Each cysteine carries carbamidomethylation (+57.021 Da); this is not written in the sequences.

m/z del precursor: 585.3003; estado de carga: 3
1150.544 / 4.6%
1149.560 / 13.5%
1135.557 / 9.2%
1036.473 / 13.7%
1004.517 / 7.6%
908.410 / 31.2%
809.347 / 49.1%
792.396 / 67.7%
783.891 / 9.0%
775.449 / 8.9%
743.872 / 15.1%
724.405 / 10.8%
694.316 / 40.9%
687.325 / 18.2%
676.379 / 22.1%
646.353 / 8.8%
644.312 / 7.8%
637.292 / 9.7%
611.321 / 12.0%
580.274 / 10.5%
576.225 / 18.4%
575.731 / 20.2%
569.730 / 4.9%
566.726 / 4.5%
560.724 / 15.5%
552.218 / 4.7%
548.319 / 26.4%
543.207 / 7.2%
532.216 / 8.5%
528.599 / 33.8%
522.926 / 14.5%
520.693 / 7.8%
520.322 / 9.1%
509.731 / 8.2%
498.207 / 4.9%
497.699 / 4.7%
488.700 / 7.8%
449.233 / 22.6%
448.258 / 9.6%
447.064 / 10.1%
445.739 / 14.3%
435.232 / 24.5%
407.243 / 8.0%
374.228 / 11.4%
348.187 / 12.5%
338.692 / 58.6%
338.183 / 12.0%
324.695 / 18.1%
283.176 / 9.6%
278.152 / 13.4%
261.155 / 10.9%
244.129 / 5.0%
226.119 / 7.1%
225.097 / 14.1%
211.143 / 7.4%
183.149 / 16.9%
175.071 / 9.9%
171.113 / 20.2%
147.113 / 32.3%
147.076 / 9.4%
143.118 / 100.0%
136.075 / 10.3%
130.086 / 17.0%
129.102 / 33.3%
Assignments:
ion	m/z
y1	147.11
y2	261.16
y3	348.19
y4	449.23
y5	580.27
y6	637.29
y7	694.32
y8	809.35
y9	908.41
y10	1036.47
y11	1149.56
y13++	687.33
y14++	743.87
y15++	792.40
y15+++	528.60
b2	171.11
y1-H2O	129.10
y1-NH3	130.09
y2-NH3	244.13
y10-H2O++	509.73
y15-NH3++	783.89
a2	143.12
internal IP-CO	183.15
internal IP	211.14
internal SH	225.10
internal LSH	338.18
internal PLSH	435.23
internal PLSHL	548.32
internal PLSHLQ	676.38
Likeliest peptide: GIPLSHLQVDGGMTSNK
Match confidence: 99%
Modified residues: none
Elemental formula: C74H124N22O25S
Precursor error: -2.2 ppm
Matched intensity: 64%
Precursor neutral mass: 1752.879 Da
Stretches of unproven order: G1-I2, S5-H6

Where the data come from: Species: Homo sapiens. Method used for fragmentation: HCD.